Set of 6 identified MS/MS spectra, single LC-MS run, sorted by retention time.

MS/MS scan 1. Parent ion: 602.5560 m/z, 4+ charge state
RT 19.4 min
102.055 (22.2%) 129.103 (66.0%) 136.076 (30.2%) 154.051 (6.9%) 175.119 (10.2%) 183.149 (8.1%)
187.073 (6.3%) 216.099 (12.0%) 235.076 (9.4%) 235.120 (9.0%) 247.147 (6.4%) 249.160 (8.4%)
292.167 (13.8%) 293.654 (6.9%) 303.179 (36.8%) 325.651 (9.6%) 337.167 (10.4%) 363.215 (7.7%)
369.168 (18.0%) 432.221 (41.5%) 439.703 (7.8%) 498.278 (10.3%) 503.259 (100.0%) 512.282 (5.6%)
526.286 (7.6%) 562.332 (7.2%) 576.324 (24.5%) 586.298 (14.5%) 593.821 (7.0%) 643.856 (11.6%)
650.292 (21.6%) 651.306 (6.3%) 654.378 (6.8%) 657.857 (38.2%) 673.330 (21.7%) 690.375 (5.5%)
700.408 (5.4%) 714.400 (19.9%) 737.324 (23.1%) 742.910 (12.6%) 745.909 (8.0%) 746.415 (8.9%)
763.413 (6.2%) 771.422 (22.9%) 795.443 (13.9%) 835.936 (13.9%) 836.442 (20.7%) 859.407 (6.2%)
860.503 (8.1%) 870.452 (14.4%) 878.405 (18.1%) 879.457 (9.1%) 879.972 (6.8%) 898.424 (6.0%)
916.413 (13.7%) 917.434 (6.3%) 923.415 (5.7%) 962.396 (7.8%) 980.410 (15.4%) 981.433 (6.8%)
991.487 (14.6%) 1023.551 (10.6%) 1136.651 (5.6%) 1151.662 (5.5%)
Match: KYPHKPIMGVYLGGESM(ox)AEGAR, 99%
Formula: C106H167N29O31S2
Monoisotopic mass: 2406.1824 Da
Cleavages seen: 14 of 21
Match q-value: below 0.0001
Protein: Acetyltransferase (SAMN02745219_01243, A0A1M6ELP2)
Residues: 373-394
Annotated peaks:
* 102.055 = Imm-E
* 136.076 = Imm-Y
* 175.119 = y1
* 187.073 = int(GE)
* 235.076 = int(SM(ox))
* 235.120 = int(PH)
* 292.167 = b2
* 293.654 = y6-CH4SO^2+
* 303.179 = y3
* 325.651 = y6^2+
* 337.167 = y7-CH4SO^2+
* 363.215 = int(PHK)
* 369.168 = y7^2+
* 432.221 = y4
* 498.278 = b8^2+
* 503.259 = y5
* 576.324 = b10^2+
* 586.298 = y6-CH4SO
* 650.292 = y6
* 654.378 = b5
* 657.857 = b11^2+
* 673.330 = y7-CH4SO
* 714.400 = b12^2+
* 737.324 = y7
* 742.910 = b13^2+
* 771.422 = b14^2+
* 835.936 = b15^2+
* 836.442 = b15^2+ isotope
* 870.452 = b16-H2O^2+
* 879.457 = b16^2+
* 916.413 = y10-CH4SO
* 962.396 = y10-H2O
* 980.410 = y10

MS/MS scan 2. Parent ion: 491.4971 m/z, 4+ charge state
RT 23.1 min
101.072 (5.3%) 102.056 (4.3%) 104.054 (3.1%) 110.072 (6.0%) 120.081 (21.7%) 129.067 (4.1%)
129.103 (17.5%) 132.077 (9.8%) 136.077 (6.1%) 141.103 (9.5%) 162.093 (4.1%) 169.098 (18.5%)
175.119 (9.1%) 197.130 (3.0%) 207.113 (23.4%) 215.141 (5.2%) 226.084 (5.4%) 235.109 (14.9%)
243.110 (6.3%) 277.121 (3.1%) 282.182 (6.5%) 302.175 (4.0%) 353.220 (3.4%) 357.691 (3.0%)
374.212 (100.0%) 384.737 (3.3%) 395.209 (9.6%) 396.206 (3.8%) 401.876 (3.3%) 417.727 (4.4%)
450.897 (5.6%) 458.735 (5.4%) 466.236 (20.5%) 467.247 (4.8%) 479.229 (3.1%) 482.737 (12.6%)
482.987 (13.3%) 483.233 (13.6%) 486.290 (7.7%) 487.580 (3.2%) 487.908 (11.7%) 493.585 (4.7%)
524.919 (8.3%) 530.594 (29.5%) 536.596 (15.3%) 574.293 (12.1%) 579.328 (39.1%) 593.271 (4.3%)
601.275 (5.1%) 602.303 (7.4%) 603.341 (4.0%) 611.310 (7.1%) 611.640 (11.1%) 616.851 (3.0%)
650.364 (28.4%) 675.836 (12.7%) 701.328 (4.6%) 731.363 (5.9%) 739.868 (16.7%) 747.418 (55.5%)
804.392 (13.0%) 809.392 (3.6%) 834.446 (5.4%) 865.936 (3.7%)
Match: NQLEQFWREEHYKR, 99%
Formula: C88H127N27O25
Monoisotopic mass: 1961.9496 Da
Cleavages seen: 7 of 13
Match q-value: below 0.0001
Protein: Threonine--tRNA ligase (thrS, A0A1M6F7E6)
Residues: 274-287
Annotated peaks:
* 101.072 = Imm-Q
* 102.056 = Imm-E
* 110.072 = Imm-H
* 120.081 = Imm-F
* 136.077 = Imm-Y
* 175.119 = y1
* 226.084 = b2-NH3
* 243.110 = b2
* 302.175 = y4^2+
* 357.691 = y5-H2O^2+
* 401.876 = y8^3+
* 450.897 = y9^3+
* 493.585 = y10^3+
* 536.596 = y11^3+
* 574.293 = y12^3+
* 601.275 = int(WREE)
* 602.303 = y8^2+
* 603.341 = y4
* 675.836 = y9^2+
* 731.363 = y10-NH3^2+
* 739.868 = y10^2+
* 804.392 = y11^2+

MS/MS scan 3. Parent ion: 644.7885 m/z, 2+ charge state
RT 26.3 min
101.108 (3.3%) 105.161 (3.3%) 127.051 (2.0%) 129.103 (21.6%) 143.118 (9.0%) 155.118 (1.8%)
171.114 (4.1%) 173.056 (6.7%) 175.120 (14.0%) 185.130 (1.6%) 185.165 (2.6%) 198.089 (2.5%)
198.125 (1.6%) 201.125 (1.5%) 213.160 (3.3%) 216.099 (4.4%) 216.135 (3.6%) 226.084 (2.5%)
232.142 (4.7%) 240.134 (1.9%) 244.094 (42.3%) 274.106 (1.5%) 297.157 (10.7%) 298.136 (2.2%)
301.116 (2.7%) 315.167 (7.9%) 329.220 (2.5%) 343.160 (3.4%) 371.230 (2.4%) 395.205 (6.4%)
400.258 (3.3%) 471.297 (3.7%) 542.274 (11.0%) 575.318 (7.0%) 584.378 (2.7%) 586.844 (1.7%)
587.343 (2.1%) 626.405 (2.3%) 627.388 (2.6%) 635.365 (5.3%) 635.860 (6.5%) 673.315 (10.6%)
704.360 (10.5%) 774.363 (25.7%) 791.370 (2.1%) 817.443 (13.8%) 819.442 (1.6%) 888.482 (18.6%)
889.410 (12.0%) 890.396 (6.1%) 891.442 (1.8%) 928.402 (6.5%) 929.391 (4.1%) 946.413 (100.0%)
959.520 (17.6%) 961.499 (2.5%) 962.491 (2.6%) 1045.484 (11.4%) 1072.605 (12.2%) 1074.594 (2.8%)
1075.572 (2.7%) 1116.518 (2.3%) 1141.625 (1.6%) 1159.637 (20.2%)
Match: GDAVGDTMFYGR, 99%
Formula: C55H81N15O19S
Monoisotopic mass: 1287.5554 Da
Cleavages seen: 9 of 11
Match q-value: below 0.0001
Protein: Homoserine dehydrogenase (SAMN02745219_03400, A0A1M6MCQ2)
Residues: 289-300
Annotated peaks:
* 143.118 = int(AV-CO)
* 171.114 = int(AV)
* 173.056 = b2
* 175.120 = y1
* 216.099 = a3
* 226.084 = b3-H2O
* 232.142 = y2
* 244.094 = b3
* 274.106 = int(GDT)
* 315.167 = a4
* 343.160 = b4
* 395.205 = y3
* 542.274 = y4
* 673.315 = y5
* 774.363 = y6
* 928.402 = y8-H2O
* 929.391 = y8-NH3
* 946.413 = y8
* 1045.484 = y9
* 1116.518 = y10

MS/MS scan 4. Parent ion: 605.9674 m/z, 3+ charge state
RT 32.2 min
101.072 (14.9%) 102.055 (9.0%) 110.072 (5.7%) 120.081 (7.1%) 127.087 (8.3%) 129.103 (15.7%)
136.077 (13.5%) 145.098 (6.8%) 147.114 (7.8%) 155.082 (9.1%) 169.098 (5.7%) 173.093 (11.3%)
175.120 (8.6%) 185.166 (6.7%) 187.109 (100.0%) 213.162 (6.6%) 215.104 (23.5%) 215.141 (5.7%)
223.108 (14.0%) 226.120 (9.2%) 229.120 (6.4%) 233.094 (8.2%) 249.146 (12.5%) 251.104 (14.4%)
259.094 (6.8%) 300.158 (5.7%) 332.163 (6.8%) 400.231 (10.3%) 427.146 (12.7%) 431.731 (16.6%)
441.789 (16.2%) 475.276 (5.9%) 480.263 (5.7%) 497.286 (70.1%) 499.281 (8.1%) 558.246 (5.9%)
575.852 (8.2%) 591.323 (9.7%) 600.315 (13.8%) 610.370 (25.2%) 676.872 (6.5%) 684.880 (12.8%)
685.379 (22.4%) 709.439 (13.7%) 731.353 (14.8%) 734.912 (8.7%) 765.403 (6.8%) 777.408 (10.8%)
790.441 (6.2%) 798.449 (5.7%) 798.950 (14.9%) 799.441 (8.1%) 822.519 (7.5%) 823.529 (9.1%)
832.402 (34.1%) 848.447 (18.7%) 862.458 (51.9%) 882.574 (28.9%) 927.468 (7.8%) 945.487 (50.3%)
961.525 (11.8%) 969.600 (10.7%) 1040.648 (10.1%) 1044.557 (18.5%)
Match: DVEEADLVLTMTQSHK, 90%
Formula: C76H126N20O29S
Monoisotopic mass: 1814.8720 Da
Cleavages seen: 7 of 15
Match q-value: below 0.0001
Protein: Protein-tyrosine phosphatase (SAMN02745219_02052, A0A1M6HMX2)
Residues: 78-93
Annotated peaks:
* 101.072 = Imm-Q
* 102.055 = Imm-E
* 110.072 = Imm-H
* 129.103 = y1-H2O
* 147.114 = y1
* 187.109 = a2
* 215.104 = b2
* 300.158 = int(ADL)
* 600.315 = y5
* 731.353 = y6
* 832.402 = y7
* 927.468 = y8-H2O
* 945.487 = y8
* 1044.557 = y9

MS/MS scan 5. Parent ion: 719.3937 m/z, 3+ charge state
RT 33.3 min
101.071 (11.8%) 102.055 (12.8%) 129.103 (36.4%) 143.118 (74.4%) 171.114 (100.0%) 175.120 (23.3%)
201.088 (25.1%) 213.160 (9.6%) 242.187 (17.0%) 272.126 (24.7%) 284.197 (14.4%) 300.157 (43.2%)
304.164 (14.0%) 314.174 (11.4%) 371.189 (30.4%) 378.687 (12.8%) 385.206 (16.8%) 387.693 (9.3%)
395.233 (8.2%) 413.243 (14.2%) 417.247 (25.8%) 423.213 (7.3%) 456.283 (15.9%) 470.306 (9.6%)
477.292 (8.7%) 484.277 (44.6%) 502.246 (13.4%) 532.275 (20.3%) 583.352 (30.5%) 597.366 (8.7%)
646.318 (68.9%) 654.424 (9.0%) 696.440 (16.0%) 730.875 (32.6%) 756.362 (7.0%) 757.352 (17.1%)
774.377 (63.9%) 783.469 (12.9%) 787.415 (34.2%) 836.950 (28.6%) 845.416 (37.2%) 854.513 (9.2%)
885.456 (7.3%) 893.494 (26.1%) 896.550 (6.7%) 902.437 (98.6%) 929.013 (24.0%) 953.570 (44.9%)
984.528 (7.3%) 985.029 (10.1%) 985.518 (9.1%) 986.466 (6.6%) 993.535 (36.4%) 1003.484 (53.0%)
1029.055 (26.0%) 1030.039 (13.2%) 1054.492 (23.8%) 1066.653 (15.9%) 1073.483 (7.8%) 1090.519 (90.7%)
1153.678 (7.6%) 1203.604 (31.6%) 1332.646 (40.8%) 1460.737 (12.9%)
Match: VAEALVLKEISTGAQNDLER, 99%
Formula: C92H158N26O33
Monoisotopic mass: 2155.1485 Da
Cleavages seen: 19 of 19
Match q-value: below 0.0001
Annotated peaks:
* 101.071 = Imm-Q
* 102.055 = Imm-E
* 143.118 = a2
* 171.114 = b2
* 175.120 = y1
* 201.088 = int(AE)
* 213.160 = int(LV)
* 242.187 = int(LK)
* 272.126 = int(AEA)
* 284.197 = int(ALV)
* 300.157 = b3
* 304.164 = y2
* 314.174 = int(EAL)
* 378.687 = y6-H2O^2+
* 387.693 = y6^2+
* 413.243 = int(EALV)
* 417.247 = y3
* 423.213 = y7^2+
* 456.283 = a5
* 477.292 = b9^2+
* 484.277 = b5
* 502.246 = y9^2+
* 532.275 = y4
* 583.352 = b6
* 646.318 = y5
* 730.875 = y13^2+
* 756.362 = y6-H2O
* 757.352 = y6-NH3
* 774.377 = y6
* 787.415 = y14^2+
* 836.950 = y15^2+
* 845.416 = y7
* 893.494 = y16^2+
* 902.437 = y8
* 929.013 = y17^2+
* 953.570 = b9
* 984.528 = y18-H2O^2+
* 985.029 = y18-NH3^2+
* 986.466 = y9-NH3
* 993.535 = y18^2+
* 1003.484 = y9
* 1029.055 = y19^2+
* 1066.653 = b10
* 1073.483 = y10-NH3
* 1090.519 = y10
* 1153.678 = b11
* 1203.604 = y11
* 1332.646 = y12
* 1460.737 = y13

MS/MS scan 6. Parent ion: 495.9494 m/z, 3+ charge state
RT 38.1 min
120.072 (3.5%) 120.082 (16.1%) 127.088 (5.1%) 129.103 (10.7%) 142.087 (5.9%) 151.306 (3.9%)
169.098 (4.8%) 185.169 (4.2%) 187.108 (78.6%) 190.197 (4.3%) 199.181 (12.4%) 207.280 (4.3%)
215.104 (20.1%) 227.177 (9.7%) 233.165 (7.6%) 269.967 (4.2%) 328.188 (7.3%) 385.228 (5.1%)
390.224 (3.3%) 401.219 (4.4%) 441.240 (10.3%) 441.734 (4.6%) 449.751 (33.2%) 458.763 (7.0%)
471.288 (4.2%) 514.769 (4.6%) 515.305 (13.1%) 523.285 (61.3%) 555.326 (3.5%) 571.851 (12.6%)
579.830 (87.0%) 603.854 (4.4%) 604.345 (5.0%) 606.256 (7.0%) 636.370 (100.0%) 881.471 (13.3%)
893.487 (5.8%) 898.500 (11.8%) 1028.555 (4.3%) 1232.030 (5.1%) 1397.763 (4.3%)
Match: DVILFPLMRPRE, 90%
Formula: C68H112N18O17S
Monoisotopic mass: 1484.8174 Da
Cleavages seen: 5 of 11
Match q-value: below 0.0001
Protein: Lysine--tRNA ligase (lysS, A0A6N7IPM2)
Residues: 485-496
Annotated peaks:
* 120.082 = Imm-F
* 187.108 = a2
* 199.181 = int(IL-CO)
* 215.104 = b2
* 227.177 = int(IL)
* 328.188 = b3
* 401.219 = y3
* 441.240 = y7-NH3^2+
* 449.751 = y7^2+
* 514.769 = y8-NH3^2+
* 523.285 = y8^2+
* 579.830 = y9^2+
* 636.370 = y10^2+
* 881.471 = y7-NH3
* 898.500 = y7

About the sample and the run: The analysed material came from Desulfofundulus sp. TPOSR. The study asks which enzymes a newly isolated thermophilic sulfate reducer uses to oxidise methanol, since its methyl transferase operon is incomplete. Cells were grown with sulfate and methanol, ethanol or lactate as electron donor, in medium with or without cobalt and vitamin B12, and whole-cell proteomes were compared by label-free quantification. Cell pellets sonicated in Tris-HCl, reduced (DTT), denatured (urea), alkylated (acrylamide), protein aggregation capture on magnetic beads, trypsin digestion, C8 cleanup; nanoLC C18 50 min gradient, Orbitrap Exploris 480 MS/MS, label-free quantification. Recorded for this sample: strain: TPOSR (DSM 110707); genome: GCF_011393055.1; material: cells; treatment: lactate (20 mM) as electron donor; time: mid-exponential phase. The protease used was trypsin. The peptide ions were fragmented by HCD; the mass spectrometer was Orbitrap Exploris 480.